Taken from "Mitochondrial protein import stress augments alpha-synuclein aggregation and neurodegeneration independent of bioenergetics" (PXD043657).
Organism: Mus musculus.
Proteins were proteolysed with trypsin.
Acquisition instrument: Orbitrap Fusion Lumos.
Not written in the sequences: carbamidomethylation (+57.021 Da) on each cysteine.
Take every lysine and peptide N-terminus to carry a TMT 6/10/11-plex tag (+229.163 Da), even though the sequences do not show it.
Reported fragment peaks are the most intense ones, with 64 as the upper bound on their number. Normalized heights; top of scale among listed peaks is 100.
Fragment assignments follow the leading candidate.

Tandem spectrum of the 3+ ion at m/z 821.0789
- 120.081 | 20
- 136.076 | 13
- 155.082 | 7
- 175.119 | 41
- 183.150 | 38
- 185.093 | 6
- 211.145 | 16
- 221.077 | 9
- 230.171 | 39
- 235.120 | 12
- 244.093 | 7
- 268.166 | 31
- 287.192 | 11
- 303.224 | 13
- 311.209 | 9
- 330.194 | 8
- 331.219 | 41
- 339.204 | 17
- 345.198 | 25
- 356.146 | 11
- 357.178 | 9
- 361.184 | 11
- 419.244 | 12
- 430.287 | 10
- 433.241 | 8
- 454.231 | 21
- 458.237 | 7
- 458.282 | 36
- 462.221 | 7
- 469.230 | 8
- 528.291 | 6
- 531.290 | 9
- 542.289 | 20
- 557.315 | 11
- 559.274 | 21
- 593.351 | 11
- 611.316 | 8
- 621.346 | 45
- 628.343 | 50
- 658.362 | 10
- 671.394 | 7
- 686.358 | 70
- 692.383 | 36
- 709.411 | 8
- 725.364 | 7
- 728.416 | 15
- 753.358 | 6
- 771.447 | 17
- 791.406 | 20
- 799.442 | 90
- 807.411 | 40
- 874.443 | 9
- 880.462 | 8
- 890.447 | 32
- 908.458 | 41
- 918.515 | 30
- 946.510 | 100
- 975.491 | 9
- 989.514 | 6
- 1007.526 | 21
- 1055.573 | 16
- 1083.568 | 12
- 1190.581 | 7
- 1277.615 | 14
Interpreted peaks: 136.076 imm Y, 175.119 y1, 230.171 whole tag, 268.166 PGI internal, 339.204 PGIA internal, 345.198 b1, 357.178 GIAD internal, 361.184 y3, 430.287 a2, 454.231 PGIAD internal, 458.282 b2, 531.290 y5, 593.351 a3, 611.316 y6-NH3, 621.346 b3, 628.343 y6, 692.383 b4, 791.406 y7, 807.411 b5, 874.443 y8-CH4SO, 880.462 a6, 890.447 b6-H2O, 908.458 b6, 975.491 y9-CH4SO, 989.514 b7-H2O, 1007.526 b7, 1190.581 y12-CH4SO, 1277.615 y13-CH4SO
Peptide matches:
* DLYAN[Deamidated]TVLSGGTTM[Oxidation]YPGIADR (tentative)
* DLYAN[Deamidated]TVLSGGTTM[Oxidation]YPGLADR (tentative)